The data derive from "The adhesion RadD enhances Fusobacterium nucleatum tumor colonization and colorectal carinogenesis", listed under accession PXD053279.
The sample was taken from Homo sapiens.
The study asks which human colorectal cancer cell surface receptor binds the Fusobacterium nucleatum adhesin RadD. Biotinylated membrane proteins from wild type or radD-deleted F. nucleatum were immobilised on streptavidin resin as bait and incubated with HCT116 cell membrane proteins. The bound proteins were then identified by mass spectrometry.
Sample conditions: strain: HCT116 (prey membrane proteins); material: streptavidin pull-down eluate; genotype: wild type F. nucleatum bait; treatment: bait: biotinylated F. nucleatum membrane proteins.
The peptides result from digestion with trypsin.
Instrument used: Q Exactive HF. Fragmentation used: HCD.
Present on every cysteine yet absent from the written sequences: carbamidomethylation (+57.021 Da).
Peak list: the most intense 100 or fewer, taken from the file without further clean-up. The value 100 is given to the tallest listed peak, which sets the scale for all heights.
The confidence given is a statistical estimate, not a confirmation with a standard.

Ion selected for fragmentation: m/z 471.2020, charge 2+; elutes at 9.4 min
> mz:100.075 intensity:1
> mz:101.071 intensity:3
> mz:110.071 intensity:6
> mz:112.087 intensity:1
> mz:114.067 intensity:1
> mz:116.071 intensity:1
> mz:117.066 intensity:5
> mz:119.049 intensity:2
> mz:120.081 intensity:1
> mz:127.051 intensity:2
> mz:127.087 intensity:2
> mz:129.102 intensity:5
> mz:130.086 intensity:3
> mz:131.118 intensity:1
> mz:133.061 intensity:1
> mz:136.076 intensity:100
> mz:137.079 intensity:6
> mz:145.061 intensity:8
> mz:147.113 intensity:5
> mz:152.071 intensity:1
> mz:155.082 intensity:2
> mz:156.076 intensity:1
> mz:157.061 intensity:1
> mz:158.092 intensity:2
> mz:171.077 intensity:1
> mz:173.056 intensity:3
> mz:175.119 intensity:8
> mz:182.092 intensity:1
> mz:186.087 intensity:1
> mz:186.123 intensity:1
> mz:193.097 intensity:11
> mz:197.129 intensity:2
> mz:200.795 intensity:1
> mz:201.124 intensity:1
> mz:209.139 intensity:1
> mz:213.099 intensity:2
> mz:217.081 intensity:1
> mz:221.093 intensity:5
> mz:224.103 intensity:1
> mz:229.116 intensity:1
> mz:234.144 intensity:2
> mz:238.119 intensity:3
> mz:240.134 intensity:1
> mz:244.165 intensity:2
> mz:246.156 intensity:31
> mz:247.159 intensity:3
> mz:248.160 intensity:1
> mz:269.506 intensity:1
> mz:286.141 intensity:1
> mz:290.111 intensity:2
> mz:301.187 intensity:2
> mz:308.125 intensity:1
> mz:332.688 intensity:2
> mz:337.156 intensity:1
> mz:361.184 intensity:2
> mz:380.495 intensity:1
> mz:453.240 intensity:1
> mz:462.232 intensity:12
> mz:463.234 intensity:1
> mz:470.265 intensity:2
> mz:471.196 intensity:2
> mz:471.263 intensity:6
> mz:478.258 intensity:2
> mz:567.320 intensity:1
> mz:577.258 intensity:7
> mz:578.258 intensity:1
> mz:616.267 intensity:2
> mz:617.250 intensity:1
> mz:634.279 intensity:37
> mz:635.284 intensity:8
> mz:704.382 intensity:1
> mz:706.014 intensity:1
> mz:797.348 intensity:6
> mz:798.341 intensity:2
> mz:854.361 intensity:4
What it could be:
1) SGYGDTDAR | 99%
Calculated monoisotopic mass: 940.3886 Da
Explained intensity: 76%
Protein: Ragulator complex protein LAMTOR2 (LAMTOR2, Q9Y2Q5)
Location: 35-43
Species: Homo sapiens
Measured neutral mass: 940.389 Da
Termini: one end was not made by the enzyme
Peaks accounted for: 175.119 y1+, 246.156 y2+, 361.184 y3+, 462.232 y4+, 577.258 y5+, 634.279 y6+, 797.348 y7+, 854.361 y8+, 145.061 b2+, 308.125 b3+, 158.092 y1-NH3+, 616.267 y6-H2O+, 617.250 y6-NH3+, 127.051 b2-H2O+, 290.111 b3-H2O+, 117.066 a2+, 173.056 int. GD, 193.097 int. GY-CO, 217.081 int. DT, 221.093 int. GY, 112.087 R-NH3 immonium, 136.076 Y immonium, 137.079 Y immonium iso1, 247.159 y2+ iso1, 248.160 y2+ iso2, 463.234 y4+ iso1, 578.258 y5+ iso1, 635.284 y6+ iso1